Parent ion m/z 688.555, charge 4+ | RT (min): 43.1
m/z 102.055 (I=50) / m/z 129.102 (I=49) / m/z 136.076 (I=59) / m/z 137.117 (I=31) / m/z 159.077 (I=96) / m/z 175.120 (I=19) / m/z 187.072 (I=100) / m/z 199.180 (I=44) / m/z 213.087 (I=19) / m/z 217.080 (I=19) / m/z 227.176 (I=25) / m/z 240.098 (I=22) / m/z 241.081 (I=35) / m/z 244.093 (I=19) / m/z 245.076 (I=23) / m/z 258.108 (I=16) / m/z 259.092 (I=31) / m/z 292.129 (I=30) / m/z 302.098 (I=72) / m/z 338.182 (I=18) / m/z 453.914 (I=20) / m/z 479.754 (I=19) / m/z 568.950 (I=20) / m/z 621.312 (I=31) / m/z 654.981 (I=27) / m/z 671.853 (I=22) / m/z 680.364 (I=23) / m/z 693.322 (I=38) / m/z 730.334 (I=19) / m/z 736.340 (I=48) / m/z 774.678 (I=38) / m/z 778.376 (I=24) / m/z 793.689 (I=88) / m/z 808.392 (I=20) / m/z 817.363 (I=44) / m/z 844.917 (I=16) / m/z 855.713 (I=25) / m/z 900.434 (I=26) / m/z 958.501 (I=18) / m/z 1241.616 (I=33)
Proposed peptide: DADAGDEDEESEEPRAARPSSFQSR
ID confidence: high, 90%
Mods: none | Monoisotopic mass: 2750.1652 Da | Backbone bonds with an ion: 11 of 24 | Protein match: Opioid growth factor receptor (OGFR, Q9NZT2) | Location: 35-59 | Order not shown by the fragments: D1-A2, S11-E13, P14-R18, P19-S24
Fragment matches: 102.055 is immonium E | 159.077 is a2 | 175.120 is y1 | 187.072 is b2 | 217.080 is internal ES | 241.081 is internal EE-H2O | 244.093 is internal DAG | 245.076 is internal DE | 258.108 is internal ADA | 259.092 is internal EE | 302.098 is b3 | 453.914 is y12(3+) | 568.950 is y15(3+) | 654.981 is y17(3+) | 671.853 is y12-NH3(2+) | 680.364 is y12(2+) | 693.322 is y18(3+) | 736.340 is y19(3+) | 774.678 is y20(3+) | 793.689 is y21(3+) | 808.392 is y7 | 817.363 is y22(3+) | 855.713 is y23(3+)

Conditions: Organism(s): Homo sapiens. Experimental condition: material: breast tumour tissue (FFPE) spiked with super-SILAC mix. Proteins were digested with trypsin. The peptide ions were fragmented by HCD.